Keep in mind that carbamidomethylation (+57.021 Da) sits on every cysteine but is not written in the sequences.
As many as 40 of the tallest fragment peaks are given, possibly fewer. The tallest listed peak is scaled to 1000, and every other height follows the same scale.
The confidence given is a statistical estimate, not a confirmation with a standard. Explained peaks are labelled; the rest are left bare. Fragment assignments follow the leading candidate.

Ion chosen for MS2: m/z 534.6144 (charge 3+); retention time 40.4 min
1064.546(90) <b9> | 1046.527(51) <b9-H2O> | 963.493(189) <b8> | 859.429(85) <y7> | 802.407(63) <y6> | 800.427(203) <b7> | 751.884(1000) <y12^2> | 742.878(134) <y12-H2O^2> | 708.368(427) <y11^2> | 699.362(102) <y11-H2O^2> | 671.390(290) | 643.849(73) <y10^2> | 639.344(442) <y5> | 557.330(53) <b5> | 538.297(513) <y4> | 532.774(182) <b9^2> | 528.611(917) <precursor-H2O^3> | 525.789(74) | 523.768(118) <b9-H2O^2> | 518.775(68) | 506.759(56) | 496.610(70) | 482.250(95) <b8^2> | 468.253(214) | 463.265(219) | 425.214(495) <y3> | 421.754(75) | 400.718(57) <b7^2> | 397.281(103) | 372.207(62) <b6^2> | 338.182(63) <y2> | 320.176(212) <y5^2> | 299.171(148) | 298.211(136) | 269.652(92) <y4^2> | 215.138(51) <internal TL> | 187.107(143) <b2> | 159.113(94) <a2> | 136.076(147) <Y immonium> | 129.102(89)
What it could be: {"VSEKIWGYTLSYR": "secure, 99%"}
Mods: none
Calculated mass: 1600.8249 Da
Precursor mass error: -2.2 ppm
Cleavages seen: 10 of 12
Observed mass: 1600.821 Da
Order taken from the database: K4-I5, Y12-R13

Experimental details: Fragmentation used: HCD. Source: synthetic peptides.